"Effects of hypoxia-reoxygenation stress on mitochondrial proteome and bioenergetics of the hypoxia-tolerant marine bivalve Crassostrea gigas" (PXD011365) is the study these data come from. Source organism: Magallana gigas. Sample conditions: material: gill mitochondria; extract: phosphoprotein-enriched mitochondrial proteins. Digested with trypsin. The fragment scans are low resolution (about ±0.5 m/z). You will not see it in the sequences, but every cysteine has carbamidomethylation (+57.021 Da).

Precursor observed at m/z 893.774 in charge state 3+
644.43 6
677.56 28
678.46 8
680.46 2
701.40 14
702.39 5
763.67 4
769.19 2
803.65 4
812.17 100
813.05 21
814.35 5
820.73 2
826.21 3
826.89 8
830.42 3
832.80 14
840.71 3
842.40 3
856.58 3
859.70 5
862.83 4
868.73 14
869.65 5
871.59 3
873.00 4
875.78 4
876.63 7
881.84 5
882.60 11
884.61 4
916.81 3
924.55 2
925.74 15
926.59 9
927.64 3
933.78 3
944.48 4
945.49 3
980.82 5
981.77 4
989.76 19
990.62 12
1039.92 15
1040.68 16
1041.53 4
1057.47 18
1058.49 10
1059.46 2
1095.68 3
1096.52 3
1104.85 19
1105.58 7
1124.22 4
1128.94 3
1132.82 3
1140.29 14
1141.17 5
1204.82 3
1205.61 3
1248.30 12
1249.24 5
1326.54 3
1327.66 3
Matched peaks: 644.43 = y6, 701.40 = y7 +G, 814.35 = y8 +I, 677.56 = y13++, 812.17 = y16++ +PGD, 868.73 = y17++ +L, 925.74 = y18++ +N, 989.76 = y19++ +Q, 1039.92 = y20++ +T, 1104.85 = y21++ +E, 1140.29 = y22++ +A, 1204.82 = y23++ +E, 1248.30 = y24++ +S, 832.80 = y24+++, 830.42 = b8, 944.48 = b9 +N, 1057.47 = b10 +L, 1326.54 = b13 +PGD, 945.49 = b9 isotope, 1058.49 = b10 isotope, 1327.66 = b13 isotope
Interpretation: ALSEAETQNLPGDPANKEIGPMGPSR
Match probability: 99%
Competing matches: none
Molecular formula: C112H183N33O41S
Explained intensity: 60%
Backbone bonds with an ion: 13 of 25
Precursor neutral mass: 2678.300 Da
Order taken from the database: A1-L2, P11-D13, P14-E18, P21-R26